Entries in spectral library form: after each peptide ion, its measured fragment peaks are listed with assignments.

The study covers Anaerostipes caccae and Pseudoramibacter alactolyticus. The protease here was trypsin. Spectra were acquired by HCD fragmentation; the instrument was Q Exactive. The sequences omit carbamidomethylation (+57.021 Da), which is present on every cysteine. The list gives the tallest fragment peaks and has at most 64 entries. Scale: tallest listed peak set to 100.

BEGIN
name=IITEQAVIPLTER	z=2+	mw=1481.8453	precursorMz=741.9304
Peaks
102.055=7 immonium E
110.072=9
120.081=68
129.102=26
130.086=8
133.043=7
136.075=22
147.113=13
165.102=24
170.092=17
171.113=8 int(AV)
175.119=18 y1
181.061=8
199.107=10
199.180=60 a2
201.123=7
203.102=11 int(TE-CO)
215.139=9 int(IT)
216.133=14
218.095=13
227.175=35 b2
231.097=20 int(TE)
240.096=7 int(EQ-H2O)
246.091=14
258.108=10 int(EQ)
262.086=11
280.111=6
299.170=7 int(QAV)
308.106=16
310.211=8 b3-H2O
328.150=9
328.223=11 b3
329.147=7 int(EQA)
359.156=17 int(TEQ)
393.156=16
405.205=6 y3
430.190=15 int(TEQA)
475.215=6
480.189=9
529.259=10
560.348=9
593.290=24
598.314=9 y5-NH3
609.281=7
615.346=100 y5
642.343=9
656.360=6 b6
728.430=52 y6
778.406=12
794.392=7
827.498=56 y7
891.489=15
898.534=61 y8
940.442=8
1004.558=8
1009.447=18
1026.593=41 y9
1027.615=12
1068.491=9
1075.594=8
1155.641=23 y10
1156.604=8
1222.642=8
1256.684=46 y11
END
Certainty: 0.99

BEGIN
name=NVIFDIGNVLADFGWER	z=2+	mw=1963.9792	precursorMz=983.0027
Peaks
139.370=16
186.123=42 a2
214.119=59 b2
244.353=17
265.306=18
327.203=41 b3
376.191=19
443.033=19
610.302=19
694.337=71 y5
737.840=25 y13-NH3²⁺
880.391=24 y7
993.479=64 y8
1263.604=100 y11
1376.701=34 y12
1491.721=43 y13
1638.806=51 y14
END
Certainty: 0.99

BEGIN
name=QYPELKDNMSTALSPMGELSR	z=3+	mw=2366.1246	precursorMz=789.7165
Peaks
171.111=5
175.118=11 y1
197.128=6
201.123=12 int(LS)
202.085=7
215.138=7
226.118=6
227.102=15 int(PE)
242.148=5
244.164=5
246.122=11
247.107=35
264.134=66 a2
274.119=18 b2-H2O
284.161=6
292.128=22 b2
340.184=7 int(PEL)
395.198=31 y7²⁺
397.244=5
438.715=10 y8²⁺
489.301=5
500.215=5 b4-H2O
501.198=6 b4-NH3
561.301=21 y5
613.298=7 b5-H2O
614.293=6
692.336=23 y6
769.418=6
771.373=5 y7-H2O
772.365=8 y7-NH3
783.388=5
828.394=8
838.440=6
839.427=6
859.401=5 y8-NH3
861.413=6
876.423=100 y8
915.427=6
925.453=7 y17²⁺
936.452=5
971.444=12 b8-NH3
982.494=5
983.516=6
984.577=31
989.507=49 y9
1000.567=7
1001.558=5
1016.457=5
1023.505=5
1029.986=9 y19-NH3²⁺
1038.510=27 y19²⁺
1060.544=28 y10
1073.488=6
1087.504=10
1161.589=22 y11
1200.581=8
1223.612=6
1248.629=18 y12
1249.613=8
1264.656=9
1287.617=10
1493.686=5 y14
1608.705=5
1736.809=5 y16
END
Certainty: 0.99